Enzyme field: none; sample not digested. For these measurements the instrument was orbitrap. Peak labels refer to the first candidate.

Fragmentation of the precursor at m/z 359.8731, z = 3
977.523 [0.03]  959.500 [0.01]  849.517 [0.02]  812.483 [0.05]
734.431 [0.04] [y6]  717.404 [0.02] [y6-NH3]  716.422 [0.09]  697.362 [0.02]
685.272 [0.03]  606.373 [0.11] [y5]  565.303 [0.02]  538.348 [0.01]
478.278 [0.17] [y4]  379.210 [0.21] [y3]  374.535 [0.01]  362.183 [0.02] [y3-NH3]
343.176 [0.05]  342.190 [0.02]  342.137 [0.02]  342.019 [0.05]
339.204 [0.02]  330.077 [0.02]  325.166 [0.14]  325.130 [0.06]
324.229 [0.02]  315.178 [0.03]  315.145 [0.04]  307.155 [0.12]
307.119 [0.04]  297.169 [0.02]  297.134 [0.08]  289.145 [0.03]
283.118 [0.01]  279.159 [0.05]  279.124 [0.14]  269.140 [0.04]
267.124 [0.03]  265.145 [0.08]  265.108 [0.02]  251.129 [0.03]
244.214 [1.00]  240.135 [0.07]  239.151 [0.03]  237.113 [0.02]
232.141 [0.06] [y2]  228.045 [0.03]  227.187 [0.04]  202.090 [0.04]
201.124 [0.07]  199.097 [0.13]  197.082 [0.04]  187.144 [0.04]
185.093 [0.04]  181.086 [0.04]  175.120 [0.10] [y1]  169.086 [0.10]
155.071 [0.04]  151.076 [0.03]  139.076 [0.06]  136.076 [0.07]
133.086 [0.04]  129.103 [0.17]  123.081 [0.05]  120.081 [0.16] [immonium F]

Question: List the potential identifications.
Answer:
* ETLQKVFGR, almost certain

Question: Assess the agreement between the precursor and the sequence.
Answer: We calculate m/z 359.8732, so the error is -0.3 ppm.

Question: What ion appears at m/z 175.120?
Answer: Peak at m/z 175.120, assigned y1: the last residue (R), charge 1+.

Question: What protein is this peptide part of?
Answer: Probable ATP-dependent RNA helicase DDX60 (DDX60, Q8IY21), residues 1235 to 1243.

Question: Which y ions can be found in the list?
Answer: y1, y2, y3, y4, y5 and y6.